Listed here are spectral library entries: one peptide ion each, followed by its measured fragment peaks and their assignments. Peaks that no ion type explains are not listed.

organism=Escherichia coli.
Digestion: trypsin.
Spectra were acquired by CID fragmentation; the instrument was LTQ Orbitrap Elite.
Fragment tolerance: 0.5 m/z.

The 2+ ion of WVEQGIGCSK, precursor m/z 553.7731
234.08 12 y2
254.06 10 y5++
258.07 86 a2
269.13 19 b2-NH3
285.94 51 b2
394.21 31 y4
398.22 7 b3-NH3
415.25 12 b3
507.21 11 y5
525.28 22 b4-H2O
526.36 9 b4-H2O iso1
564.23 20 y6
692.29 19 y7
804.37 9 y8-NH3
821.32 100 y8
822.33 29 y8 iso1
Certainty: 0.99